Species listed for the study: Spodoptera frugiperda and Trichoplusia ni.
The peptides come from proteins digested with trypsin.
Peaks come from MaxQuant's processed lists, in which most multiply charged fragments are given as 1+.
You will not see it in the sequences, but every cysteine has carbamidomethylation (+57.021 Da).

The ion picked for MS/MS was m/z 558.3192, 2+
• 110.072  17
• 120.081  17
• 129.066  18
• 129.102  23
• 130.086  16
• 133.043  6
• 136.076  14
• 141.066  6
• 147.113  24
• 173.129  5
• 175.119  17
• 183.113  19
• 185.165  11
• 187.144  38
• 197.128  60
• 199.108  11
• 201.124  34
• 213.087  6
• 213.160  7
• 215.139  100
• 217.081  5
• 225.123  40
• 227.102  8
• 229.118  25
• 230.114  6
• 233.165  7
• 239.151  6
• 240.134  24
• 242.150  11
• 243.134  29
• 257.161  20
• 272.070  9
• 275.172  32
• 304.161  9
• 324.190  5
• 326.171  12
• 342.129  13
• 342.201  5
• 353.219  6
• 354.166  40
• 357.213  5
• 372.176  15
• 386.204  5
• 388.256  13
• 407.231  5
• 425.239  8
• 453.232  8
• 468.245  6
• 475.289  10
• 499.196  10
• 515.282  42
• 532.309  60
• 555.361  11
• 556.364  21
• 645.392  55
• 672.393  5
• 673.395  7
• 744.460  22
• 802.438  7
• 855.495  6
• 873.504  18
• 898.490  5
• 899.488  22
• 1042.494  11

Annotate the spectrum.
147.113: y1, 275.172: y2, 388.256: y3, 475.289: y4, 532.309: y5, 645.392: y6, 744.460: y7, 873.504: y8, 243.134: b2, 372.176: b3, 129.102: y1-H2O, 130.086: y1-NH3, 257.161: y2-H2O, 515.282: y5-NH3, 855.495: y8-H2O, 225.123: b2-H2O, 354.166: b3-H2O, 453.232: b4-H2O, 215.139: a2, 173.129: int(SI-CO), 183.113: int(SI-H2O), 185.165: int(VL-CO), 201.124: int(SI), 213.160: int(VL), 229.118: int(EV), 242.150: int(IQ), 324.190: int(LEV-H2O), 342.201: int(LEV), 357.213: int(VLGS), 386.204: int(GSIQ)

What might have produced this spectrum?
ELEVLGSIQK
ID confidence: 0.99

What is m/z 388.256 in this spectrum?
The peak at m/z 388.256 is the ion y3, which here means the last 3 residues (IQK), charge 1+.

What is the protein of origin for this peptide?
Probable prefoldin subunit 6 (LOC118269673, A0A2H1VTU6, Spodoptera frugiperda), residues 12 to 21.